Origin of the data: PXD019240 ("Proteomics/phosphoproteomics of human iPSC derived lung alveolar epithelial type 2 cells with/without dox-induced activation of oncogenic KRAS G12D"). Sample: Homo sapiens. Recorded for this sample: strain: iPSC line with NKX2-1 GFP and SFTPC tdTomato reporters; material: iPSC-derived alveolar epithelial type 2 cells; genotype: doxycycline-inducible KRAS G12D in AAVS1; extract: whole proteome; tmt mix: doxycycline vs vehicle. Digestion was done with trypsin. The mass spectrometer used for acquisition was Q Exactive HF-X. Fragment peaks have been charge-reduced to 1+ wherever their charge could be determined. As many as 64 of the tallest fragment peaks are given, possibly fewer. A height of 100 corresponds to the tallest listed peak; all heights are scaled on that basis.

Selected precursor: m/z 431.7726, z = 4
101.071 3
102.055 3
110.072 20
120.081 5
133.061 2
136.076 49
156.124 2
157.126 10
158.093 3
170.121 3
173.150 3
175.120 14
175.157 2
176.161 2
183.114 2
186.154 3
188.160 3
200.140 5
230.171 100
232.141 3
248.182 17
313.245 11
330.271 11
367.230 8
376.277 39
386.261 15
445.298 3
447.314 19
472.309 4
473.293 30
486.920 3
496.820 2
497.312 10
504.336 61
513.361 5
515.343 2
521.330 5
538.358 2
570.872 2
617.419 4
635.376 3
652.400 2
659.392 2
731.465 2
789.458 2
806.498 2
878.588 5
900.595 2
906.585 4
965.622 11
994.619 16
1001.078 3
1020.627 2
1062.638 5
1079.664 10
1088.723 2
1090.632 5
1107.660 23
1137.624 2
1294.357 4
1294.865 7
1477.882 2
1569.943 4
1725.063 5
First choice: DK[+229.1629]YK[+229.1629]NIGAK[+229.1629]
Confidence: very high
Modifications: a TMT 6/10/11-plex tag on K2, a TMT 6/10/11-plex tag on K4 and a TMT 6/10/11-plex tag on K9; Monoisotopic mass: 1723.0601 Da; Precursor error: +0.7 ppm; Explained intensity: 61%; Taxon: Homo sapiens; Precursor neutral mass: 1723.061 Da; Order taken from the database: D1-K2
Annotated peaks:
101.071 3 unassigned
102.055 3 unassigned
110.072 20 unassigned
120.081 5 unassigned
133.061 2 unassigned
136.076 49 imm(Y)
156.124 2 unassigned
157.126 10 unassigned
158.093 3 unassigned
170.121 3 unassigned
173.150 3 unassigned
175.120 14 unassigned
175.157 2 unassigned
176.161 2 unassigned
183.114 2 unassigned
186.154 3 unassigned
188.160 3 unassigned
200.140 5 unassigned
230.171 100 tag ion
232.141 3 unassigned
248.182 17 unassigned
313.245 11 unassigned
330.271 11 unassigned
367.230 8 unassigned
376.277 39 y1
386.261 15 unassigned
445.298 3 a2
447.314 19 y2
472.309 4 int K[+229.1629]N
473.293 30 b2
486.920 3 unassigned
496.820 2 unassigned
497.312 10 b4++
504.336 61 y3
513.361 5 unassigned
515.343 2 unassigned
521.330 5 int K[+229.1629]Y
538.358 2 unassigned
570.872 2 unassigned
617.419 4 y4
635.376 3 int YK[+229.1629]N
652.400 2 unassigned
659.392 2 unassigned
731.465 2 y5
789.458 2 unassigned
806.498 2 unassigned
878.588 5 int K[+229.1629]YK[+229.1629]
900.595 2 unassigned
906.585 4 unassigned
965.622 11 unassigned
994.619 16 unassigned
1001.078 3 unassigned
1020.627 2 unassigned
1062.638 5 unassigned
1079.664 10 a5
1088.723 2 y6
1090.632 5 b5-NH3
1107.660 23 b5
1137.624 2 unassigned
1294.357 4 unassigned
1294.865 7 unassigned
1477.882 2 unassigned
1569.943 4 unassigned
1725.063 5 unassigned